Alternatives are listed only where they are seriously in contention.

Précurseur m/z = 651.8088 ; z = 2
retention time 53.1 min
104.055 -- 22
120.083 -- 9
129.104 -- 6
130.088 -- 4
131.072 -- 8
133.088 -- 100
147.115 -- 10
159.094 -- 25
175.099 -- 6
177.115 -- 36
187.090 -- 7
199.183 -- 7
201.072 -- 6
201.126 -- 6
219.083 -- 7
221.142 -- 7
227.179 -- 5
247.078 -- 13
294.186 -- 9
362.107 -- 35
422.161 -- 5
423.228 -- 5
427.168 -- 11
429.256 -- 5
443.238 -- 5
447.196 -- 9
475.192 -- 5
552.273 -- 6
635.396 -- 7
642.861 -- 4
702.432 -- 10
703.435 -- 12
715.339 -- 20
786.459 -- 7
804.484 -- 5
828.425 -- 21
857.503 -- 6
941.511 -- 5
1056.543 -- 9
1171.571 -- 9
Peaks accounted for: 104.06 [imm M], 120.08 [imm F], 129.10 [y1-H2O], 130.09 [y1-NH3], 147.12 [y1], 219.08 [a2], 247.08 [b2], 294.19 [y2], 362.11 [b3], 422.16 [int. YEE], 423.23 [y3], 447.20 [a4], 475.19 [b4], 552.27 [y4], 715.34 [y5], 828.43 [y6], 941.51 [y7], 1056.54 [y8], 1171.57 [y9]
Candidate peptides:
1. MDDIIYEEFK: 0.99
Theoretical neutral mass: 1301.5850 Da; Error: +13.9 ppm; Share of listed intensity explained: 43%; Cleavages seen: 9 of 9; Measured neutral mass: 1301.603 Da

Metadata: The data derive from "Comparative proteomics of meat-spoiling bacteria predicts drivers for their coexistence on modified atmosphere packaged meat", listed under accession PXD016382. Sample conditions: material: bacterial cells; medium: meat simulation medium; time: exponential growth phase. Proteolytic enzyme: trypsin. Acquisition: HCD on Q Exactive HF-X.